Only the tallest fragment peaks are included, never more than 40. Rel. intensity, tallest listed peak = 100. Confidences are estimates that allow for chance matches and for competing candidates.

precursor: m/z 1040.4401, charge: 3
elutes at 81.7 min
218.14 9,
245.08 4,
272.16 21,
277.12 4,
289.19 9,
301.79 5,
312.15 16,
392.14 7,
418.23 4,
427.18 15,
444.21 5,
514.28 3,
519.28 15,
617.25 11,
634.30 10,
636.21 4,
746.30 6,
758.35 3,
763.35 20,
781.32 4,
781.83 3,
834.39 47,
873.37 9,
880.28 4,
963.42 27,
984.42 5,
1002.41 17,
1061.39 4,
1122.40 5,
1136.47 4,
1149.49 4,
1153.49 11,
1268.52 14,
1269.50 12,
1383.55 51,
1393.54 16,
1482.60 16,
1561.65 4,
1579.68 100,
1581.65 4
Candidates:
1. TAVLEEDDEFEDFPVDDW[Trp->Kynurenin]EAEDTEAAK (90%)
Modifications: oxidation to kynurenine on W18
Calculated monoisotopic mass: 3118.2939 Da
Matched intensity: 87%
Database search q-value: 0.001
Protein match: 26S proteasome complex subunit SEM1 (SMACR_03049, A0A8S8ZR06)
Measured neutral mass: 3118.298 Da
Peak annotations: {"289.19": "y3 +AAK", "418.23": "y4 +E", "519.28": "y5 +T", "634.30": "y6 +D", "763.35": "y7 +E", "834.39": "y8 +A", "963.42": "y9 +E", "1153.49": "y10 +W[Trp->Kynurenin]", "1268.52": "y11 +D", "1383.55": "y12 +D", "1482.60": "y13 +V", "1579.68": "y14 +P", "272.16": "b3 +TAV", "514.28": "b5 +LE", "758.35": "b7 +ED", "873.37": "b8 +D", "1002.41": "b9 +E", "1149.49": "b10 +F", "1136.47": "y10-NH3", "1561.65": "y14-H2O", "781.83": "y14-NH3++", "984.42": "b9-H2O", "245.08": "int. ED", "277.12": "int. EF", "312.15": "int. PVD", "392.14": "int. DEF", "427.18": "int. PVDD", "617.25": "int. PVDDW[Trp->Kynurenin]", "746.30": "int. PVDDW[Trp->Kynurenin]E"}

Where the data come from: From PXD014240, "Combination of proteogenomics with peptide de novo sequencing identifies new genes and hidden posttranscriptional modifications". Sample species: Sordaria macrospora. Conditions of this sample: strain: R19027 (wild type); genotype: wild type; genome: PRJNA391581; material: mycelium; time: 7 days; medium: BMM liquid medium; method: trypsin digestion, pH 8. The proteins were cleaved with trypsin.